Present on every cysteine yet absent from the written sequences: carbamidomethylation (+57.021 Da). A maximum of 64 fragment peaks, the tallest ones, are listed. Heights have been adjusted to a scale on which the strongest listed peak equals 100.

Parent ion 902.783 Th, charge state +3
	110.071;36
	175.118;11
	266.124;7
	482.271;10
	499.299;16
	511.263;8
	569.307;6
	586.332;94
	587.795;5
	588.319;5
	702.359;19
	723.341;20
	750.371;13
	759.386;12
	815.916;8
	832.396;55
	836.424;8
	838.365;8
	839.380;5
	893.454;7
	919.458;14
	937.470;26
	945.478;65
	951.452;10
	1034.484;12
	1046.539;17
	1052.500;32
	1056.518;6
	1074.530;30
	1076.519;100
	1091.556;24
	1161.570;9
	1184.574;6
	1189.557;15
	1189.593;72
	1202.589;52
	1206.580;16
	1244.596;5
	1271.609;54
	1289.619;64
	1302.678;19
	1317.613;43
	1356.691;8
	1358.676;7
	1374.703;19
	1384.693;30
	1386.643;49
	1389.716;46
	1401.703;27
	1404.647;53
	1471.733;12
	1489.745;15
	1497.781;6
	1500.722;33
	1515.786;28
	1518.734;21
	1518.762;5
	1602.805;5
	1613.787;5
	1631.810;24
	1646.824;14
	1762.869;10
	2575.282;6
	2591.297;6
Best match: DPGEARPDITHQSLLMLMDSPLNR (very strong, 99%)
PTMs: none
Matched intensity: 61%
Observed mass: 2705.327 Da
Order not shown by the fragments: P2-P7, M18-D19, P21-N23
Matched peaks: {"110.071": "H immonium", "175.118": "y1", "266.124": "int. HQ", "482.271": "y4-NH3", "499.299": "y4", "511.263": "int. PGEAR", "569.307": "y5-NH3", "586.332": "y5", "723.341": "b7", "750.371": "b14-H2O++", "759.386": "y13++", "815.916": "b15++", "832.396": "y7", "838.365": "b8", "945.478": "y8", "951.452": "b9", "1034.484": "b10-H2O", "1052.500": "b10", "1076.519": "y9", "1189.557": "b11", "1189.593": "y10", "1289.619": "a12", "1302.678": "y11", "1317.613": "b12", "1386.643": "b13-H2O", "1389.716": "y12", "1404.647": "b13", "1613.787": "b15-NH3", "2591.297": "y23"}

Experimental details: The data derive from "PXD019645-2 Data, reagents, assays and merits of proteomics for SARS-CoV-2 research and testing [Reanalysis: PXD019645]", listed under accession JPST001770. Enzymatic digestion was performed using trypsin. Instrument used: Orbitrap Fusion Lumos.